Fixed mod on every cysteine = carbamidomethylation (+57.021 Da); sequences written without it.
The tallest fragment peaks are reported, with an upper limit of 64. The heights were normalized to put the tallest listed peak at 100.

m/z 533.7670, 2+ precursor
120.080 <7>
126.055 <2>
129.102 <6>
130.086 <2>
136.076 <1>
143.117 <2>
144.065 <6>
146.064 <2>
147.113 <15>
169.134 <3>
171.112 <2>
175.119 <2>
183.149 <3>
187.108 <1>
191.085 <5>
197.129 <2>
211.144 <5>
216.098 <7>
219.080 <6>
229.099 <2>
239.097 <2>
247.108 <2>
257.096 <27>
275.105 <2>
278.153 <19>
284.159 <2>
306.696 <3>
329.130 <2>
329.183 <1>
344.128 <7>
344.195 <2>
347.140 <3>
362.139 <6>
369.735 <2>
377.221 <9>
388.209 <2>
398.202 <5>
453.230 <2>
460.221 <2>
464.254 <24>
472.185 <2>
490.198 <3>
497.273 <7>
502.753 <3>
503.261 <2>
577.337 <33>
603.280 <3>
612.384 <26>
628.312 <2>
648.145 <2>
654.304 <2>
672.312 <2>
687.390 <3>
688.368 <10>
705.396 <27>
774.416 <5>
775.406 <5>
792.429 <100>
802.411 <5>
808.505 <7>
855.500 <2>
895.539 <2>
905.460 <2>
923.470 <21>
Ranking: {"[+42.0106]-TMSQLSVMK": "99%"}
Precursor mass error: -0.4 ppm | Cleavages seen: 8 of 8 | Source protein: Transcription initiation factor IIA subunit 1 (LOC113496639, A0A7E5VUA8) | Species: Trichoplusia ni | Precursor neutral mass: 1065.519 Da | Stretches of unproven order: none
Peak assignments:
120.080 <7> (unassigned)
126.055 <2> (unassigned)
129.102 <6> (y1-H2O+)
130.086 <2> (y1-NH3+)
136.076 <1> (unassigned)
143.117 <2> (unassigned)
144.065 <6> (b1+)
146.064 <2> (unassigned)
147.113 <15> (y1+)
169.134 <3> (unassigned)
171.112 <2> (unassigned)
175.119 <2> (unassigned)
183.149 <3> (unassigned)
187.108 <1> (int. SV)
191.085 <5> (int. MS-CO)
197.129 <2> (unassigned)
211.144 <5> (unassigned)
216.098 <7> (int. SQ)
219.080 <6> (int. MS)
229.099 <2> (unassigned)
239.097 <2> (unassigned)
247.108 <2> (a2+)
257.096 <27> (b2-H2O+)
275.105 <2> (b2+)
278.153 <19> (y2+)
284.159 <2> (unassigned)
306.696 <3> (unassigned)
329.130 <2> (int. MSQ-H2O)
329.183 <1> (int. SQL)
344.128 <7> (b3-H2O+)
344.195 <2> (y6-H2O++)
347.140 <3> (int. MSQ)
362.139 <6> (b3+)
369.735 <2> (unassigned)
377.221 <9> (y3+)
388.209 <2> (unassigned)
398.202 <5> (unassigned)
453.230 <2> (y8-H2O++)
460.221 <2> (int. MSQL)
464.254 <24> (y4+)
472.185 <2> (b4-H2O+)
490.198 <3> (b4+)
497.273 <7> (unassigned)
502.753 <3> (unassigned)
503.261 <2> (unassigned)
577.337 <33> (y5+)
603.280 <3> (b5+)
612.384 <26> (unassigned)
628.312 <2> (unassigned)
648.145 <2> (unassigned)
654.304 <2> (unassigned)
672.312 <2> (unassigned)
687.390 <3> (y6-H2O+)
688.368 <10> (y6-NH3+)
705.396 <27> (y6+)
774.416 <5> (y7-H2O+)
775.406 <5> (y7-NH3+)
792.429 <100> (y7+)
802.411 <5> (unassigned)
808.505 <7> (unassigned)
855.500 <2> (unassigned)
895.539 <2> (unassigned)
905.460 <2> (y8-H2O+)
923.470 <21> (y8+)

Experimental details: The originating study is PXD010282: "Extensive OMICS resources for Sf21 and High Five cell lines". Species in the dataset: Spodoptera frugiperda and Trichoplusia ni. Sample conditions: strain: High Five; material: cells; extract: tryptic peptides, high pH reversed-phase prefractionated; method: MaxQuant Andromeda peak list, HCD FTMS. Enzymatic digestion was performed using trypsin. Peaks come from MaxQuant's processed lists, in which most multiply charged fragments are given as 1+.